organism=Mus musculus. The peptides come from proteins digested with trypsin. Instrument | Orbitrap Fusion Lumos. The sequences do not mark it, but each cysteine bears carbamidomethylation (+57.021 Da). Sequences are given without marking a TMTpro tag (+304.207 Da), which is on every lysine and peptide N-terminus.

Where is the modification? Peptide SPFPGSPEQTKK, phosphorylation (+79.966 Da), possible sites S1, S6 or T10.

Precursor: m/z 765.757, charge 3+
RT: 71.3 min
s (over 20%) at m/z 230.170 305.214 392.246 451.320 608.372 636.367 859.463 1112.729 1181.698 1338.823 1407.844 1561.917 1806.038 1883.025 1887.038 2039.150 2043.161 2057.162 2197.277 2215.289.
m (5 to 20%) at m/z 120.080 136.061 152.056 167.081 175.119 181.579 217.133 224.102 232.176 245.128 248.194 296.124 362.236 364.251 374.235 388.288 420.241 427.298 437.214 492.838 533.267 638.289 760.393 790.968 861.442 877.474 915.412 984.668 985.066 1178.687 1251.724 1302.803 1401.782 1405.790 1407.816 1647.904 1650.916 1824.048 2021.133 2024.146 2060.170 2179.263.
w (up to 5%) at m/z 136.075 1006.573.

Evidence: y3 at 984.668, y4 at 1112.729 and y6 at 1338.823. Fits S6. Does not fit T10. For b1 at 392.246 and b3 at 636.367, S6 gives a match and placement on S1 gives none. The modification is assigned to S6: SPFPGS[+79.9663]PEQTKK.

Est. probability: 0.99
Explained peaks: 392.246 b1, 1338.823 y6, 636.367 b3, 1561.917 y9-H3PO4, 451.320 y1, 859.463 b6-H3PO4, 305.214 whole tag, 1407.844 y7-H3PO4, 608.372 a3, 1806.038 y11-H3PO4, 1112.729 y4, 364.251 a1, 984.668 y3, 217.133 int(PF-CO), 492.838 y3(2+), 120.080 imm. F, 245.128 int(PF)